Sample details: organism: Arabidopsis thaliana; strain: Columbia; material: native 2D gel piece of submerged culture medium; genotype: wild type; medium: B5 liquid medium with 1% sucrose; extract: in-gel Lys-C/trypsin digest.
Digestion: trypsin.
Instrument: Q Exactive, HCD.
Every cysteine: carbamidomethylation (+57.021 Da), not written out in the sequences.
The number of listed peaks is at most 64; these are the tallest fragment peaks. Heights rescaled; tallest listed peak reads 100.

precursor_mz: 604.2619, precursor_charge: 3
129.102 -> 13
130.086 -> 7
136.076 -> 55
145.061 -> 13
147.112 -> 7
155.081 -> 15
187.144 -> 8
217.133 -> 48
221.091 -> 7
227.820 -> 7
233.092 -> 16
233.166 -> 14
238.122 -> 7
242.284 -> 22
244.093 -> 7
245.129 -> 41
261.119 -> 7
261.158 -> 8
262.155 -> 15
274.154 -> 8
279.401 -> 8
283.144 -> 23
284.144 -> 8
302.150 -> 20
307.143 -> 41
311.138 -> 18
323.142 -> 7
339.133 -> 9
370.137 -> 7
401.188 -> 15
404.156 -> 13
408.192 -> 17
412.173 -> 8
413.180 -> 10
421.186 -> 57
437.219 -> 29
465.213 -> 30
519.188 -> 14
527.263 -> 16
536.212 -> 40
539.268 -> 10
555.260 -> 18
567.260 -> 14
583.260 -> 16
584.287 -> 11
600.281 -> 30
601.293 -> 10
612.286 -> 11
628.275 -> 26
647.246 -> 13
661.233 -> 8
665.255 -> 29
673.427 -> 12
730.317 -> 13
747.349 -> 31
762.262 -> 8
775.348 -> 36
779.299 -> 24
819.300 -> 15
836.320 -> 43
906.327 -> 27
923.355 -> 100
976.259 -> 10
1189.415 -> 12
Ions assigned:
- y1 +K, 147.112
- y2 +C, 307.143
- y3 +N, 421.186
- y4 +D, 536.212
- y5 +E, 665.255
- y6 +N, 779.299
- y7 +G, 836.320
- y8 +S, 923.355
- b2 +YG, 221.091
- b4 +PF, 465.213
- b5 +Y, 628.275
- b6 +F, 775.348
- y1-H2O, 129.102
- y1-NH3, 130.086
- y3-NH3, 404.156
- y4-NH3, 519.188
- y5-H2O, 647.246
- y7-NH3, 819.300
- y8-NH3, 906.327
- a4, 437.219
- a5, 600.281
- a6, 747.349
- int. SG, 145.061
- int. GP, 155.081
- int. PF-CO, 217.133
- int. FI-CO, 233.166
- int. NE, 244.093
- int. PF, 245.129
- int. FI, 261.158
- int. FY-CO, 283.144
- int. GPF, 302.150
- int. FY, 311.138
- int. PFY, 408.192
- int. PFYF, 555.260
- imm Y, 136.076
Ranked matches: {"YGPFYFISGNEDNCK": 0.99}
Mods: only the fixed ones
Calculated monoisotopic mass: 1809.7668 Da
Precursor mass error: -1.6 ppm
Explained intensity: 75%
Bond coverage: 12 of 14
Precursor neutral mass: 1809.764 Da